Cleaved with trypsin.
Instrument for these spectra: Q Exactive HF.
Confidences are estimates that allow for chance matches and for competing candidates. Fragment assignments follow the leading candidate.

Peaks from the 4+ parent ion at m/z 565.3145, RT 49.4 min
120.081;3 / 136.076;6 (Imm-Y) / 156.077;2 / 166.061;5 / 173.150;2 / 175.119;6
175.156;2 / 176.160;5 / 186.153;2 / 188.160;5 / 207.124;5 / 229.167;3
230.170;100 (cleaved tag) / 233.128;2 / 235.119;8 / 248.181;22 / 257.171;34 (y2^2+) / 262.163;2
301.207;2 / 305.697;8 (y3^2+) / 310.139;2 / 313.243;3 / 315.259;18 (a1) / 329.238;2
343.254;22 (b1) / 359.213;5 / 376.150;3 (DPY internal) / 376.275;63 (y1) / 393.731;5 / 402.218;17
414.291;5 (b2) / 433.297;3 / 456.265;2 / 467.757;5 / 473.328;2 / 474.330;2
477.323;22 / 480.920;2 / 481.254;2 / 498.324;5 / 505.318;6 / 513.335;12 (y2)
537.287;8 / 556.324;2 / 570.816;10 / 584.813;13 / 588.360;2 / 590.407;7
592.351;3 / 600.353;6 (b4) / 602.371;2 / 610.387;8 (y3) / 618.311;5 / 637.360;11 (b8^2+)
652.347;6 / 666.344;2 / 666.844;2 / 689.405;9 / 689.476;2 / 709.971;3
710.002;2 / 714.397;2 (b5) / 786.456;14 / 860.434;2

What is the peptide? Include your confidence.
{"(tmt)-LAADNSK(tmt)DPYDPHK(tmt)": "99%"}